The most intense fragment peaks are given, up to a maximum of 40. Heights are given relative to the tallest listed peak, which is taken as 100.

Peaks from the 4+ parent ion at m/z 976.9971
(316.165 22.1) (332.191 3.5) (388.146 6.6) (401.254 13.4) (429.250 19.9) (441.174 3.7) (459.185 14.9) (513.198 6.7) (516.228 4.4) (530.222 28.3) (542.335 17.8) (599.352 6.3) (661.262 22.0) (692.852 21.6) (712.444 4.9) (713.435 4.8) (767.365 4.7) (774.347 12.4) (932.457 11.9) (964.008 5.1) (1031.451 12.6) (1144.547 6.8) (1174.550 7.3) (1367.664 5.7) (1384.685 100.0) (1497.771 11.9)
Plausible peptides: {"[+57.0215]-NSEAAMLQELNFGAYLGLPAFLLPLNQEDNTNLAR": "35%"}
Peak labels: 1174.55 -> y10, 1384.69 -> y12, 692.85 -> y12^2, 1497.77 -> y13, 388.15 -> b3, 459.19 -> b4, 530.22 -> b5, 661.26 -> b6, 774.35 -> b7, 1031.45 -> b9, 1367.66 -> y12-NH3, 441.17 -> b4-H2O, 513.20 -> b5-NH3, 316.17 -> int PAF, 429.25 -> int LPAF, 542.34 -> int PAFLL

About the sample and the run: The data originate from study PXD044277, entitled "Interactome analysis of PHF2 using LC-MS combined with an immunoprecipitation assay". The material is from Homo sapiens. The sample: strain: HepG2; material: cells; genotype: overexpression of Flag/SBP-tagged PHF2; extract: anti-Flag affinity pull-down; treatment: bait: Flag/SBP-PHF2. enzyme=trypsin. MS instrument: Q Exactive | fragmentation: HCD.